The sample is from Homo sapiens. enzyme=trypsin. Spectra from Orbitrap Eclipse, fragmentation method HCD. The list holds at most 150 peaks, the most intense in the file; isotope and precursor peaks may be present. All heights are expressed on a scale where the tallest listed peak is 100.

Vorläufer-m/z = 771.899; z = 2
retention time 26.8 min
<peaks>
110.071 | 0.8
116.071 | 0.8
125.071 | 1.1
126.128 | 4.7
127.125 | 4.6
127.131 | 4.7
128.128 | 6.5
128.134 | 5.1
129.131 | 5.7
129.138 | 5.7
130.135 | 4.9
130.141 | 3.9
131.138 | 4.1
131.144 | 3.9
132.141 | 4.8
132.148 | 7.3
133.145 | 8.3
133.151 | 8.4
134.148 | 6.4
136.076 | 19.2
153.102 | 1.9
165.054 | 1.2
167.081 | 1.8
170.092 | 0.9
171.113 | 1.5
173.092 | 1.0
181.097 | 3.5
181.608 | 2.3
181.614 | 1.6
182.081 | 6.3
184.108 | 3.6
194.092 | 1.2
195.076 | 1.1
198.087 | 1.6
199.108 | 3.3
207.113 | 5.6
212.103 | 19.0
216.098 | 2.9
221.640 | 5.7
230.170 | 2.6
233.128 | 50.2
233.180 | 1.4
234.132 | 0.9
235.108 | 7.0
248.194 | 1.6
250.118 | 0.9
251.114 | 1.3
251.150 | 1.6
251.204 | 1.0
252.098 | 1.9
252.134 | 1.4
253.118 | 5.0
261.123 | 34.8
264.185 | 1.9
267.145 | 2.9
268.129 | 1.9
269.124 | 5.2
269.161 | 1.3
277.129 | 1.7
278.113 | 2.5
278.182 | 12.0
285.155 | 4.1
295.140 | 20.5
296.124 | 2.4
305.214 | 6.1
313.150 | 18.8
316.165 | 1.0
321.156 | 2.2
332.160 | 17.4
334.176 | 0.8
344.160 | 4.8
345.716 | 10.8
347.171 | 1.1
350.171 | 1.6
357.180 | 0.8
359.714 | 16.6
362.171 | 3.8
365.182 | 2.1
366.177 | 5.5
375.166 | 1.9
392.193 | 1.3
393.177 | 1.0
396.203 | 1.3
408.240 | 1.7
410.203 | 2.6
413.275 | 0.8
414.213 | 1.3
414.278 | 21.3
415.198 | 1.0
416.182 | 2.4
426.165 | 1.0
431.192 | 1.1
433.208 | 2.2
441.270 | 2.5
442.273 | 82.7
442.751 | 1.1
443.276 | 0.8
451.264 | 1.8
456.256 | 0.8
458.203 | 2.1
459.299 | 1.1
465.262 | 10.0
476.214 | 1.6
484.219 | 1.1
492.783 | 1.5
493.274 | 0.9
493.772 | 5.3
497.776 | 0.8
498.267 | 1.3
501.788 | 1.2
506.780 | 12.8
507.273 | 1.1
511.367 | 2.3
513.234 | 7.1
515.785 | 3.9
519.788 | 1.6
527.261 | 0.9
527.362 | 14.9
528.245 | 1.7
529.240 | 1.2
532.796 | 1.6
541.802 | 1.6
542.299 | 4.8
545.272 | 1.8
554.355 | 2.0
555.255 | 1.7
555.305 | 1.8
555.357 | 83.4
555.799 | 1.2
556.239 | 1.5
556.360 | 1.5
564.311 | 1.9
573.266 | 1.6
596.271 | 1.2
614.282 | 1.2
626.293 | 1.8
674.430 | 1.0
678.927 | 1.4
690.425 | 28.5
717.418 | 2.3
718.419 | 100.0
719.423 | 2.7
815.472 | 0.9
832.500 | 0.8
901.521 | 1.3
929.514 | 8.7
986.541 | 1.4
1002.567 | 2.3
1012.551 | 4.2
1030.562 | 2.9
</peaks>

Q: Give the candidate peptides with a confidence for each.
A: (tmtpro)-HLYPNTPYAY (0.99)

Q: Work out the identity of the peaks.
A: 110.071 (immonium H), 126.128 (reporter ion), 127.125 (reporter ion), 127.131 (reporter ion), 128.128 (reporter ion), 128.134 (reporter ion), 129.131 (reporter ion), 129.138 (reporter ion), 130.135 (reporter ion), 130.141 (reporter ion), 131.138 (reporter ion), 131.144 (reporter ion), 132.141 (reporter ion), 132.148 (reporter ion), 133.145 (reporter ion), 133.151 (reporter ion), 134.148 (reporter ion), 136.076 (immonium Y), 171.113 (int(TP-CO)), 181.097 (int(TP-H2O)), 182.081 (y1), 184.108 (int(PN-CO)), 198.087 (int(NT-H2O)), 199.108 (int(TP)), 212.103 (int(PN)), 216.098 (int(NT)), 233.128 (int(YP-CO)), 234.132 (int(YP-CO) M+1), 235.108 (y2-H2O), 253.118 (y2), 261.123 (int(YP)), 295.140 (int(PNT-H2O)), 305.214 (whole tag), 313.150 (int(PNT)), 332.160 (int(PYA)), 344.160 (int(TPY-H2O)), 362.171 (int(TPY)), 375.166 (int(YPN)), 410.203 (int(PNTP)), 414.278 (a1), 416.182 (y3), 433.208 (int(TPYA)), 442.273 (b1), 443.276 (b1 M+1), 456.256 (b5-H2O++), 465.262 (b5++), 476.214 (int(YPNT)), 506.780 (b6-H2O++), 507.273 (b6-NH3++), 513.234 (y4), 515.785 (b6++), 527.362 (a2), 555.305 (b7-H2O++), 555.357 (b2), 555.799 (b7-NH3++), 556.360 (b2 M+1), 564.311 (b7++), 573.266 (int(PNTPY)), 596.271 (y5-H2O), 614.282 (y5), 690.425 (a3), 718.419 (b3), 719.423 (b3 M+1), 815.472 (b4), 901.521 (a5), 929.514 (b5), 1002.567 (a6), 1012.551 (b6-H2O), 1030.562 (b6)